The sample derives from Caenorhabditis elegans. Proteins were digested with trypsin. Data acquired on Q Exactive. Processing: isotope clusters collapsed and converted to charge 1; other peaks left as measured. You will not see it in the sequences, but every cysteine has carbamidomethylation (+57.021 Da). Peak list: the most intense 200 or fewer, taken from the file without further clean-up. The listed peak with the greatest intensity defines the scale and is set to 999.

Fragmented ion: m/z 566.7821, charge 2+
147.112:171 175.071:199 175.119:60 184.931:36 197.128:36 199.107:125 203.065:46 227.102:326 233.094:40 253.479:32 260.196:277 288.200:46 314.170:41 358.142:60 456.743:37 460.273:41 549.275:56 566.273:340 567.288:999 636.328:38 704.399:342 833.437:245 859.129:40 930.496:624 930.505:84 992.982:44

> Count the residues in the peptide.
The peptide has 10 residues.

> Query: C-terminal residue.
Residue: lysine (K).

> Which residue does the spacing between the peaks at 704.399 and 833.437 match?
The gap amounts to 129.038; the matching residue is glutamate (E) at residue mass 129.043.

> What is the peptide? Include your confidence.
DSPEMLAEIK
Conf.: secure, 99%
Other candidates: none

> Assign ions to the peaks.
y1 147.112; a2 175.071; PE-28 internal 199.107; b2 203.065; PE internal 227.102; y2 260.196; LAE internal 314.170; PEM internal 358.142; y8-18^2 456.743; y4 460.273; y6 704.399; y7 833.437; y8 930.496

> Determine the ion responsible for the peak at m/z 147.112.
The ion y1 gives the peak at m/z 147.112; it corresponds to the last residue (K), charge 1+.

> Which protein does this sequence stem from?
Centromere/kinetochore protein zw10 homolog (czw-1, Q19642), residues 74 to 83.

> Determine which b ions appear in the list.
b2.

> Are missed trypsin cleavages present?
No, none.